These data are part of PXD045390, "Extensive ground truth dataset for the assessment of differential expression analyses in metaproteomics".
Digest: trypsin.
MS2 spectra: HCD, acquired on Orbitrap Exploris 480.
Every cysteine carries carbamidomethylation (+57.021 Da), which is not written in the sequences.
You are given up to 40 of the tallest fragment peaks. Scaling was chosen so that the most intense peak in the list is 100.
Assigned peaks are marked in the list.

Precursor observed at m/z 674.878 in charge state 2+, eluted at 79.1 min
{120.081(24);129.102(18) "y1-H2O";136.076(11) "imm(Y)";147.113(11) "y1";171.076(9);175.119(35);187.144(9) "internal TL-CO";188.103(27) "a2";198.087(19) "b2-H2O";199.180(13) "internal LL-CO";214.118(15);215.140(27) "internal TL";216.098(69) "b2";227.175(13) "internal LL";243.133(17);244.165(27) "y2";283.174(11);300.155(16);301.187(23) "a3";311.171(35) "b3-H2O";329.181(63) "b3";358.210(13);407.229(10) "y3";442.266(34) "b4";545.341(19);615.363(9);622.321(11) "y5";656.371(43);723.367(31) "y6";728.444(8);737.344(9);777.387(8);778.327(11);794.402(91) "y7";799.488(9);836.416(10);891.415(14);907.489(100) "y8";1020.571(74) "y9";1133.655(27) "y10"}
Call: NTLLIATTNYPK
Chance of being right: 99%
Could also be: none found
Molecular formula: C61H101N15O19
Theoretical neutral mass: 1347.7398 Da
Share of listed intensity explained: 73%
Backbone bonds with an ion: 9 of 11
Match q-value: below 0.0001
Protein match: AAA family ATPase protein (RL2186, Q1MH88)
Organism: Rhizobium johnstonii